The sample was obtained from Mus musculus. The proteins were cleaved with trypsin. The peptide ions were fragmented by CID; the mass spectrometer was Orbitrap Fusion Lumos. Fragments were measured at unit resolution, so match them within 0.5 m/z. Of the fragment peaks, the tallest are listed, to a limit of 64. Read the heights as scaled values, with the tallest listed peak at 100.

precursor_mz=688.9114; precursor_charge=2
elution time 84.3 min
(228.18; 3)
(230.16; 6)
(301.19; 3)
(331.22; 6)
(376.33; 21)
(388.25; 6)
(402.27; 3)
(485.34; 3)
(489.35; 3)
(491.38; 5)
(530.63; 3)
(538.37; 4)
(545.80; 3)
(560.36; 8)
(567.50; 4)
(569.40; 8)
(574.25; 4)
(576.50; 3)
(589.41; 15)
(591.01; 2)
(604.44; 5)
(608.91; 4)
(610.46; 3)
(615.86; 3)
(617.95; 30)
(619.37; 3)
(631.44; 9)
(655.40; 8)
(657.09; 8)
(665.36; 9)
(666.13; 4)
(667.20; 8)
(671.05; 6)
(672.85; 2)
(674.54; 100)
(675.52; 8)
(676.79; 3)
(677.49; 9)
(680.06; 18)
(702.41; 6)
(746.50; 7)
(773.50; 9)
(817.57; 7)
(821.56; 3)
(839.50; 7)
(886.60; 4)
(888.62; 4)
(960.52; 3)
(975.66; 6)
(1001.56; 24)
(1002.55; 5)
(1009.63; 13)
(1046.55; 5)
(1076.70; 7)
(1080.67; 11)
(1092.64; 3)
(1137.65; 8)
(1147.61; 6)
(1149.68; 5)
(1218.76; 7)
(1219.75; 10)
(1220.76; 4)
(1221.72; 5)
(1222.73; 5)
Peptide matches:
1. (+229.16)-ATSAAAALDK(+229.16), 0.99
PTMs: a TMT 6/10/11-plex tag on the N-terminus and a TMT 6/10/11-plex tag on K10; Formula: C54[13C]8H107N13[15N]2O19; Precursor error: +0.4 ppm; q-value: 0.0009; Protein match: Myosin-7B (Myh7b, A2AQP0); Location: 1442-1451; Precursor neutral mass: 1375.808 Da
Identified fragments:
376.33	y(1)
491.38	y(2)
604.44	y(3)
675.52	y(4)
746.50	y(5)
817.57	y(6)
888.62	y(7)
975.66	y(8)
1076.70	y(9)
301.19	b(1)
402.27	b(2)
489.35	b(3)
560.36	b(4)
631.44	b(5)
702.41	b(6)
773.50	b(7)
886.60	b(8)
1001.56	b(9)
674.54	a(6)
680.06	precursor-H2O(2+)
1002.55	b(9) M+1